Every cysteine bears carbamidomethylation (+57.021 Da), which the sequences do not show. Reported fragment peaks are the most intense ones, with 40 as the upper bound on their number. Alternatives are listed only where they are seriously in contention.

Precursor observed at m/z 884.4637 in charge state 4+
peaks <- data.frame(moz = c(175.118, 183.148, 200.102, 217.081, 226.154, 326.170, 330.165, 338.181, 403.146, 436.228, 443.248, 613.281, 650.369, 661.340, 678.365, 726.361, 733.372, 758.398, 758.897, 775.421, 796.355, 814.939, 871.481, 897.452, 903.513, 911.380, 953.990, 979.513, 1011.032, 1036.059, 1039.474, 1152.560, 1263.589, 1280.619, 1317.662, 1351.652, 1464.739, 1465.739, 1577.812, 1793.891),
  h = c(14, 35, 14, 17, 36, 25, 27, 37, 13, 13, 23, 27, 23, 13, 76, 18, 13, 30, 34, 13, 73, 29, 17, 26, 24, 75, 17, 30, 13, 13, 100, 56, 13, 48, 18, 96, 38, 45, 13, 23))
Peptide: KNQGLHPKPIDSAELLSEIIAQIKDTNNEYR (99%)
Theoretical neutral mass: 3533.8478 Da; Mass error: -6.3 ppm; Intensity explained: 92%; Bonds covered: 16 of 30; Measured neutral mass: 3533.826 Da; Order not fixed by the main ion series: K1-H6, P9-E14, S17-E18, T26-E29
Fragment ions: 175.12 = y1, 200.10 = int. AQ, 217.08 = int. SE, 226.15 = int. PK, 326.17 = int. PID, 330.17 = int. LSE, 338.18 = y2, 403.15 = int. DSAE, 436.23 = int. QGLH, 443.25 = int. ELLS, 613.28 = int. PIDSAE, 650.37 = a6, 661.34 = b6-NH3, 678.37 = b6, 758.40 = b14++, 758.90 = b14++ 13C, 775.42 = b7, 796.36 = y6, 814.94 = b15++, 871.48 = b16++, 897.45 = y15++, 903.51 = b8, 911.38 = y7, 953.99 = y16++, 979.51 = b18++, 1036.06 = b19++, 1039.47 = y8, 1152.56 = y9, 1263.59 = y10-NH3, 1280.62 = y10, 1351.65 = y11, 1464.74 = y12, 1465.74 = y12 13C, 1577.81 = y13, 1793.89 = y15

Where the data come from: The sample originates from Flavobacterium johnsoniae UW101. Conditions of this sample: strain: UW101; material: soluble fraction; extract: SDS-PAGE gel bands, trypsin digest. Digest: trypsin. MS/MS acquired on Orbitrap Fusion Lumos.